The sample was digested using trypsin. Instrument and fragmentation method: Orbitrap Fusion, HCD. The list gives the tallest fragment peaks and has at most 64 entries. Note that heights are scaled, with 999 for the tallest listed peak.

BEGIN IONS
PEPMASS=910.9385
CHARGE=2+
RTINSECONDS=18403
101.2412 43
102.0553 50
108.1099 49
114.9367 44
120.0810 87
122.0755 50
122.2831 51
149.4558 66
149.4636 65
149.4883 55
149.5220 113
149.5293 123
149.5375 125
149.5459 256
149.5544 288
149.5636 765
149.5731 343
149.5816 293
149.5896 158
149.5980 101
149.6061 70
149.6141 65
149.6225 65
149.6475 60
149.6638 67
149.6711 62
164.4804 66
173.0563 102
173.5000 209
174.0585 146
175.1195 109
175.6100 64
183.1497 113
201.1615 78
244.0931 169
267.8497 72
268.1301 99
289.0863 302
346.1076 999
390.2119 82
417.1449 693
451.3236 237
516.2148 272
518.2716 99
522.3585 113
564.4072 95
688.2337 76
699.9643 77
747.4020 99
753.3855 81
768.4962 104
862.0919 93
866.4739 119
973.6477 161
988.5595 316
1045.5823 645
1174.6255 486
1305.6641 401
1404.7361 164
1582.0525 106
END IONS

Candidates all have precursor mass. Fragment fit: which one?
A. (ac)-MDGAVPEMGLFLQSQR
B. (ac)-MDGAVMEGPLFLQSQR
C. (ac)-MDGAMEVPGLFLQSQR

It is B, (ac)-MDGAVMEGPLFLQSQR. Match counts for b and y ions: 10 for A, 13 for B and 9 for C.

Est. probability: 99%
Ions assigned:
346.1076 b(3)
417.1449 b(4)
1045.5823 y(9)
1174.6255 y(10)
1305.6641 y(11)
988.5595 y(8)
289.0863 b(2)
516.2148 b(5)
244.0931 DGA internal
1404.7361 y(12)
174.0585 b(1)
175.1195 y(1)
173.0563 DG internal
518.2716 y(4)
120.0810 Imm-F
390.2119 y(3)
102.0553 Imm-E